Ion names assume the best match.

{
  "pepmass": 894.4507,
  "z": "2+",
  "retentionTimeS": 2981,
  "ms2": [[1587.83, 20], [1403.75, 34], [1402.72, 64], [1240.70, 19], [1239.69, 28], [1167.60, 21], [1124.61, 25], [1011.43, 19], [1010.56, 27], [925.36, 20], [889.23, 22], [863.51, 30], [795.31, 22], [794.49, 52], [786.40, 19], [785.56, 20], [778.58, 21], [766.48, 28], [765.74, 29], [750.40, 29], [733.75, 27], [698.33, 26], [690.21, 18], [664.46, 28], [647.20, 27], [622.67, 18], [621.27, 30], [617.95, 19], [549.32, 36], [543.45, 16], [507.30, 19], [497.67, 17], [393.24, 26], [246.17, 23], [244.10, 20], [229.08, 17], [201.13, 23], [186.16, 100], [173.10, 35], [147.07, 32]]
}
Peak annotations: {"y1": 147.07, "a2": 173.10, "b2": 201.13, "y2-17": 229.08, "y2": 246.17, "y3": 393.24, "y4": 507.30, "b5": 549.32, "y5": 621.27, "b6-17": 647.20, "b6": 664.46, "b12(2+)": 698.33, "y6": 750.40, "y13-18(2+)": 785.56, "y13(2+)": 794.49, "y7": 863.51, "b8": 925.36, "y8": 1010.56, "y8 13C": 1011.43, "y9": 1124.61, "b10": 1167.60, "y10": 1239.69, "y10 13C": 1240.70, "y11": 1402.72, "y11 13C": 1403.75, "y13": 1587.83}
Plausible peptides:
- SLGKYDNFLENNFVK (99%)
Elemental formula: C82H122N20O25 | Cleavages seen: 12 of 14 | Protein match: Extracellular solute-binding protein family 1 (Ccel_2112, B8I424) | Protein positions: 405-419

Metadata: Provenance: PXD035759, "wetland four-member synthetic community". Sample conditions: organism: Ruminiclostridium cellulolyticum + Desulfovibrio vulgaris + Methanospirillum hungatei + Methanosaeta concilii; strain: H10 + Hildenborough + JF-1 + GP6; material: cells (quad-culture cell pellet); medium: modified VM medium with 10 g/L cellulose. Digestion of the proteins employed trypsin. Fragmentation by HCD; spectra measured on LTQ Orbitrap Elite. MS2 resolution: low (0.5 m/z tolerance).